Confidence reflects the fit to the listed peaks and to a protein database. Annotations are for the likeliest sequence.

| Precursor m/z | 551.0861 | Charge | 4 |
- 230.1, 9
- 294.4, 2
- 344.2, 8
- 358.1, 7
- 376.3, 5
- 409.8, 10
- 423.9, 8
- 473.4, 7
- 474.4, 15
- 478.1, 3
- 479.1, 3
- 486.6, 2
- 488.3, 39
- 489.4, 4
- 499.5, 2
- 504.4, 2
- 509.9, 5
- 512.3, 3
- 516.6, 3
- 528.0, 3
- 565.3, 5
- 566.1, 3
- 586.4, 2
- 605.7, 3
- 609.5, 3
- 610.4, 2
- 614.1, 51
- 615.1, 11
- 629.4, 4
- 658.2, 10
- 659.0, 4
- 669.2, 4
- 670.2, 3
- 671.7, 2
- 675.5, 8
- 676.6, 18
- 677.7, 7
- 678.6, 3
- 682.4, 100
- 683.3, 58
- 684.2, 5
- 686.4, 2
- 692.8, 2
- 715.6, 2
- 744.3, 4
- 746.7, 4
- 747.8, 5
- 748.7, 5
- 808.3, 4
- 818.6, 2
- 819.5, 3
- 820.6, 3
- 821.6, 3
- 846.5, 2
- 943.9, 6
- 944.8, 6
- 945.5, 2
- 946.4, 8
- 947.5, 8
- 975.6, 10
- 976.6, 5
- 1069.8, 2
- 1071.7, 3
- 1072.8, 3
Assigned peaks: y1 +K[+229.1629] at 376.3; y2 +Q at 504.4; y4 +GN at 675.5; y6^2 +PK[+229.1629] at 565.3; y7^2 +P at 614.1; y7^3 at 409.8; b3 +[+229.1629]-K[+229.1629]GA at 715.6; b4 +M at 846.5; b4^2 at 423.9; b5 +E at 975.6; b5^2 at 488.3; y4-17 at 658.2; a5 at 947.5; y4-17 isotope at 659.0; b5 isotope at 976.6
Leading candidate: [+229.1629]-K[+229.1629]GAMEPPK[+229.1629]GNQK[+229.1629]
Estimated probability: 99%
Also possible: none
Modified residues: a TMT 6/10/11-plex tag on the N-terminus, a TMT 6/10/11-plex tag on K1, a TMT 6/10/11-plex tag on K8 and a TMT 6/10/11-plex tag on K12 | Molecular formula: C86[13C]16H173N21[15N]4O25S | Monoisotopic mass: 2200.3173 Da | Precursor mass error: -0.9 ppm | Explained intensity: 31% | Protein's organism: Mus musculus | Neutral mass: 2200.315 Da | Order not fixed by the main ion series: K1-A3, P7-K8, G9-N10

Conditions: The sample material stems from Mus musculus. Experimental condition: strain: C57BL/6 background; material: tibialis anterior muscle; health: mixed: healthy and Duchenne muscular dystrophy models; time: 16 weeks of age; multiplexed genotypes: wild type, mdx, mdx52 (3 mice each). Digested with trypsin. MS/MS on Q Exactive, fragmentation by CID. Fragment masses are of low resolution, good to about 0.5 m/z.